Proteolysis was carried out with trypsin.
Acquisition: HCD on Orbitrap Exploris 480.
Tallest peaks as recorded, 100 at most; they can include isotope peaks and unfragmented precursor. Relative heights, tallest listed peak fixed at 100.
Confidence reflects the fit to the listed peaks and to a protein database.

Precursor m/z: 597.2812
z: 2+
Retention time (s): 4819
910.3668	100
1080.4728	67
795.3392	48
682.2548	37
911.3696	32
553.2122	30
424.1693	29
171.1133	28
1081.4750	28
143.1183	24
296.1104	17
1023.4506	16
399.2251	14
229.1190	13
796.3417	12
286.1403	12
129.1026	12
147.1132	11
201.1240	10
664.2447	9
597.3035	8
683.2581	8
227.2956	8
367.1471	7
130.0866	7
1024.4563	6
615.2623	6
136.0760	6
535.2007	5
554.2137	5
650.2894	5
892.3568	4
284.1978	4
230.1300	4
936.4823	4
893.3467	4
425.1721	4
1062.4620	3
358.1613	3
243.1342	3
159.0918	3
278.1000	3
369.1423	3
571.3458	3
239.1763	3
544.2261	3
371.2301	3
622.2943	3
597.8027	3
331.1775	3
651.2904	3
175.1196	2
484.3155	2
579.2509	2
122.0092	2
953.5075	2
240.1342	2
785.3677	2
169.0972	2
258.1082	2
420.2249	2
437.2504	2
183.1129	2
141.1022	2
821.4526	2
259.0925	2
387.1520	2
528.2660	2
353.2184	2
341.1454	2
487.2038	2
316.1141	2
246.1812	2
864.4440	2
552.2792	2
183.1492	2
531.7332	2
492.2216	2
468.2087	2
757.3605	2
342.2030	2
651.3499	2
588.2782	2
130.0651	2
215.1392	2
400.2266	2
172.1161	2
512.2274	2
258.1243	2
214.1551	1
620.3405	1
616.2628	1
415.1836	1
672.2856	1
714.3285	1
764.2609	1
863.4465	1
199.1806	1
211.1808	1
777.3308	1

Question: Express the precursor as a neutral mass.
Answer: 1192.548 Da. Working: subtract the proton mass 1.00728 from the m/z, then multiply by 2.

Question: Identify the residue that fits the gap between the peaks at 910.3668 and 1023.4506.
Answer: Peak-to-peak difference 113.0838; matches leucine or isoleucine (L/I), residue mass 113.0841.

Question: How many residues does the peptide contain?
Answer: Number of residues: 11.

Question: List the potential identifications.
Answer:
- LGIDLEEGAC(mmts)K | 99%

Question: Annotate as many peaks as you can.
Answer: [(910.3668, "y8"), (1080.4728, "y10"), (795.3392, "y7"), (682.2548, "y6"), (911.3696, "y8 13C"), (553.2122, "y5"), (424.1693, "y4"), (171.1133, "b2"), (1081.4750, "y10 13C"), (143.1183, "a2"), (296.1104, "y2"), (1023.4506, "y9"), (399.2251, "b4"), (229.1190, "internal ID"), (796.3417, "y7 13C"), (286.1403, "internal GID"), (129.1026, "y1-H2O"), (147.1132, "y1"), (201.1240, "internal ID-CO"), (664.2447, "y6-H2O"), (683.2581, "y6 13C"), (367.1471, "y3"), (130.0866, "y1-NH3"), (1024.4563, "y9 13C"), (535.2007, "y5-H2O"), (554.2137, "y5 13C"), (892.3568, "y8-H2O"), (284.1978, "b3"), (893.3467, "y8-NH3"), (425.1721, "y4 13C"), (1062.4620, "y10-H2O"), (358.1613, "internal DLE"), (243.1342, "internal LE"), (278.1000, "y2-H2O"), (371.2301, "a4"), (258.1082, "internal EGA"), (259.0925, "internal EE"), (387.1520, "internal EEGA"), (487.2038, "internal DLEE"), (316.1141, "internal EEG"), (531.7332, "y10-H2O++"), (342.2030, "internal IDL"), (588.2782, "prec-H2O++"), (215.1392, "internal LE-CO"), (400.2266, "b4 13C"), (172.1161, "b2 13C"), (512.2274, "y9++"), (777.3308, "y7-H2O")]

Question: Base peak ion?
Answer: The ion y8 accounts for m/z 910.3668: the last 8 residues (DLEEGACK), charge 1+.

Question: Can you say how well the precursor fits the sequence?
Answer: m/z (calc) = 597.2807; error = +0.9 ppm.

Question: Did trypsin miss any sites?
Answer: None.

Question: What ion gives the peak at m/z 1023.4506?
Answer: You are looking at y9 at m/z 1023.4506, which corresponds to the last 9 residues (IDLEEGACK), charge 1+.